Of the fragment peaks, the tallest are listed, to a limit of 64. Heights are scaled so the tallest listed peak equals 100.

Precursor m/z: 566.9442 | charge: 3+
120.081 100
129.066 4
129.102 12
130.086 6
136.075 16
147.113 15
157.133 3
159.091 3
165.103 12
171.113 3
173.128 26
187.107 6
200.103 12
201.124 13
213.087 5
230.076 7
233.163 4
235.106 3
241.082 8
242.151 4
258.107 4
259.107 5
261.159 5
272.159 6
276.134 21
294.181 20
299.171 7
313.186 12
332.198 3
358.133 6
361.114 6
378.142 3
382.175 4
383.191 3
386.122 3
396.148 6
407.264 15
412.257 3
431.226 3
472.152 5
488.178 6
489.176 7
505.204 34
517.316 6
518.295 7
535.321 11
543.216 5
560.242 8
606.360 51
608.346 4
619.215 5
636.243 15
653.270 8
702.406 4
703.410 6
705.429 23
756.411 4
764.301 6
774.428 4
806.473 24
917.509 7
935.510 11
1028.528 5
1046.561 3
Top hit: FQNDMQETVAQLFK
Conf.: 0.99
Other possibilities: none in contention
Modified residues: none; Molecular formula: C75H115N19O24S; Calculated monoisotopic mass: 1697.8083 Da; Error: +1.4 ppm; Intensity explained: 78%; Bonds covered: 11 of 13; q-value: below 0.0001; Protein match: Multimerin-1 (MMRN1, Q13201); Position in protein: 398-411; Neutral mass: 1697.811 Da; Peptide ends: one end was not made by the enzyme
Ions assigned: imm(F) (120.08), y5 (606.36), b4 (505.20), int. TV-CO (173.13), y7 (806.47), y6 (705.43), b2 (276.13), y2 (294.18), b5 (636.24), y1 (147.11), y3 (407.26), int. TV (201.12), y1-H2O (129.10), int. AQ (200.10), int. AQL (313.19), y4 (535.32), y8 (935.51), int. QNDM (489.18), y4-NH3 (518.30), y8-H2O (917.51), int. ND (230.08), int. VAQ (299.17), b6 (764.30), b4-NH3 (488.18), y1-NH3 (130.09), int. TVA (272.16), int. QND (358.13), int. NDM (361.11), b5-NH3 (619.22), b2-NH3 (259.11), int. LF (261.16), int. QE (258.11), int. LF-CO (233.16), int. QL (242.15), int. VA (171.11), y9-NH3 (1046.56), int. VAQL (412.26)

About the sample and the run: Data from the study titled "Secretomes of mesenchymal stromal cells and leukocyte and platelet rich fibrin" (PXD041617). The specimen is from Homo sapiens. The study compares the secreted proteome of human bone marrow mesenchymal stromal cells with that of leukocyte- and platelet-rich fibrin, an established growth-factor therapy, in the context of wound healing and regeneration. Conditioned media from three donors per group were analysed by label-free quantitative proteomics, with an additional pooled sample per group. Sample details: material: L-PRF conditioned medium; extract: conditioned medium, 3 kDa ultrafiltration. The digesting enzyme was trypsin. Mass spectrometer: LTQ Orbitrap Elite. Fragmentation method: HCD.